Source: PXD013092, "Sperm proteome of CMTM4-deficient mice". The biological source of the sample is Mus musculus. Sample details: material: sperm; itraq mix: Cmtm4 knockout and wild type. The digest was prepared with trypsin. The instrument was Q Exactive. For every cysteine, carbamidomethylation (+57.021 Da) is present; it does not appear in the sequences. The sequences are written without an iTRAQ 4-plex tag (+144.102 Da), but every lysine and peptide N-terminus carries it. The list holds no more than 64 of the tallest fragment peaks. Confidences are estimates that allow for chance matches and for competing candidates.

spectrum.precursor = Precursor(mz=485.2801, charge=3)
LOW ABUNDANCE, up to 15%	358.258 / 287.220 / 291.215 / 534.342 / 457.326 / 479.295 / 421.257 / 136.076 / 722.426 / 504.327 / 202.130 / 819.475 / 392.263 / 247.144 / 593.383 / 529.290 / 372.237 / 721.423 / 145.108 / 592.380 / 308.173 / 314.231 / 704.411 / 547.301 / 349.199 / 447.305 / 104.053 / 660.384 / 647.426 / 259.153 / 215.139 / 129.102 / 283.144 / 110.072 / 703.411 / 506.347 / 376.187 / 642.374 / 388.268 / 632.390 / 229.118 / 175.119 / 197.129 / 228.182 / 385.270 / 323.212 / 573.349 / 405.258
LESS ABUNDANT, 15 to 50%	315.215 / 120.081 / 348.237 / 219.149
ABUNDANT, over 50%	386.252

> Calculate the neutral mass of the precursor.
1452.818 Da; that is (m/z − 1.00728) times 3.

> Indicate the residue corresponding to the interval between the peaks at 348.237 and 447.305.
Between the peaks lies a gap of 99.068, matching valine (V), for which the residue mass is 99.068.

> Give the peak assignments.
y1 291.215 | y2 348.237 | y3 447.305 | y4 504.327 | b1 308.173 | b2 421.257 | b3 534.342 | b4 647.426 | b6 819.475 | a3 506.347 | imm M 104.053 | imm Y 136.076 | whole tag 145.108

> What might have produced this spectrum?
YIIIGDMGVGK (firm, 99%)

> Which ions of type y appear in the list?
y1, y2, y3 and y4.

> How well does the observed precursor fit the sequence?
The theoretical m/z is 485.2824, which gives an error of -4.8 ppm.

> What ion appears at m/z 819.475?
m/z 819.475, ion b6, the first 6 residues (YIIIGD), charge 1+.

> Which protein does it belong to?
Ras-related protein Rab-14 (Rab14, Q91V41), residues 14 to 24.